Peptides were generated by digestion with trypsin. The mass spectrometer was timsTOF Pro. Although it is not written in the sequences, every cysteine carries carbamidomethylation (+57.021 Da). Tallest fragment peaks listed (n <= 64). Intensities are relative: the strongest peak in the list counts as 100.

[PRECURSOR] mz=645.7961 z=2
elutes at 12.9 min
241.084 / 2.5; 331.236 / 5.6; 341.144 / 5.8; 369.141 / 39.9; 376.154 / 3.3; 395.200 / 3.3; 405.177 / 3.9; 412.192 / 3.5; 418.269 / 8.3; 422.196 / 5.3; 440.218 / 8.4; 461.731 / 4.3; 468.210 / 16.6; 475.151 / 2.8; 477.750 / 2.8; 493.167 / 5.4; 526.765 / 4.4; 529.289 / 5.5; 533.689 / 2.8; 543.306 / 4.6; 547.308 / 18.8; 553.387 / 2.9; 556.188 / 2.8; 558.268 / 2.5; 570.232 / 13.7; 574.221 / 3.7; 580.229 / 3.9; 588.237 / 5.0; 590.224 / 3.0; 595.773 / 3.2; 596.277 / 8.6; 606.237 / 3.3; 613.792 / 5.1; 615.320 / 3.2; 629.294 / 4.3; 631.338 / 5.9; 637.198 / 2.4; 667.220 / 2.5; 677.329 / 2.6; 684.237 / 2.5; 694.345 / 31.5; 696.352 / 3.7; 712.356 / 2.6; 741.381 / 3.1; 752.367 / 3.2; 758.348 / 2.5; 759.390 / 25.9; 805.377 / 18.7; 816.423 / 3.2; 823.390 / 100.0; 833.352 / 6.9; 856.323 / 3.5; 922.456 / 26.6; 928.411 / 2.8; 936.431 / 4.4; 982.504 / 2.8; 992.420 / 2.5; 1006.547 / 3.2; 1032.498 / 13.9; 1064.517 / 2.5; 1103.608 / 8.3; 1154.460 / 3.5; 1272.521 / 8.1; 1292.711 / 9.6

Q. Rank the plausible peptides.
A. (-17.03)-QEQVEM(+15.99)ESLAK 0.99

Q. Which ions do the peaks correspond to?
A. 823.39 y7, 369.14 b3, 694.35 y6, 922.46 y8, 759.39 y7-64, 547.31 y5, 805.38 y7-18, 468.21 b4, 1032.50 y9-18, 440.22 a4, 418.27 y4, 341.14 a3, 331.24 y3, 461.73 y8^2, 580.23 b5-17, 412.19 y7^2, 376.15 int(VEM(+15.99)), 677.33 y6-17, 241.08 b2

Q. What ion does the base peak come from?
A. That peak, m/z 823.390, is y7: the last 7 residues (EMESLAK), charge 1+.